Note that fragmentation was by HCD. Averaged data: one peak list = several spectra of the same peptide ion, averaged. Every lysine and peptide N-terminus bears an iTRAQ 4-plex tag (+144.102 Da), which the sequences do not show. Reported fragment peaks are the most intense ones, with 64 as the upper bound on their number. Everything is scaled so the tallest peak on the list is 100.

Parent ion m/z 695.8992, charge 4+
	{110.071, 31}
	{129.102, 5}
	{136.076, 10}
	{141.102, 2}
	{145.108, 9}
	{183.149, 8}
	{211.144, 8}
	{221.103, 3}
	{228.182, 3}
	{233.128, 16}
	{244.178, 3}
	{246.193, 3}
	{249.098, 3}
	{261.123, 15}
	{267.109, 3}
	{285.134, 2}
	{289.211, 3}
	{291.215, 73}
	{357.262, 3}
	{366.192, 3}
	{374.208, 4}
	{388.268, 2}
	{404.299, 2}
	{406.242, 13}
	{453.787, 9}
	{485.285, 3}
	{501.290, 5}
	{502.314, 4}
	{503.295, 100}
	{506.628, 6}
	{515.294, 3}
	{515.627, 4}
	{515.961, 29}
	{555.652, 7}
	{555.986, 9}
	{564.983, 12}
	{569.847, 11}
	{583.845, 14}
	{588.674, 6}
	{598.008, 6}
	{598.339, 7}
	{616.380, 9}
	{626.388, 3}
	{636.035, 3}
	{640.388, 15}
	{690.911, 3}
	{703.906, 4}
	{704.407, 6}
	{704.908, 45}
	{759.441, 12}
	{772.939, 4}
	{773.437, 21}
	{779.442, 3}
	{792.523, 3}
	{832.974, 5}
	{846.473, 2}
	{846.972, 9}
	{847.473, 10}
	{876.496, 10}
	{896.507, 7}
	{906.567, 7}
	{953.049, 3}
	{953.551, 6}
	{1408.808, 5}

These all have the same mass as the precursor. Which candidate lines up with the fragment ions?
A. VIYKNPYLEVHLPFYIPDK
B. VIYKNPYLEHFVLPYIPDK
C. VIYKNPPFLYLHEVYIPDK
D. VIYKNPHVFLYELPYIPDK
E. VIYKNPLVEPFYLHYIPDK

B (VIYKNPYLEHFVLPYIPDK). The b and y ions that match come to 17 for A, 24 for B, 12 for C, 16 for D and 16 for E.

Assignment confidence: secure, 99%
Peak labels: 291.215 -> y1, 406.242 -> y2, 503.295 -> y3, 616.380 -> y4, 779.442 -> y5, 876.496 -> y6, 846.473 -> y18(3+), 244.178 -> b1, 357.262 -> b2, 792.523 -> b4, 906.567 -> b5, 453.787 -> b5(2+), 502.314 -> b6(2+), 583.845 -> b7(2+), 640.388 -> b8(2+), 1408.808 -> b9, 704.908 -> b9(2+), 773.437 -> b10(2+), 515.961 -> b10(3+), 846.972 -> b11(2+), 564.983 -> b11(3+), 896.507 -> b12(2+), 598.008 -> b12(3+), 953.049 -> b13(2+), 485.285 -> y3-H2O, 183.149 -> internal LP-CO, 211.144 -> internal LP, 233.128 -> internal PY-CO, 249.098 -> internal EH-H2O, 261.123 -> internal PY, 267.109 -> internal EH, 285.134 -> internal HF, 374.208 -> internal PYL, 110.071 -> immonium H, 136.076 -> immonium Y, 145.108 -> tag ion, 598.339 -> b12(3+) iso1, 847.473 -> b11(2+) iso1, 953.551 -> b13(2+) iso1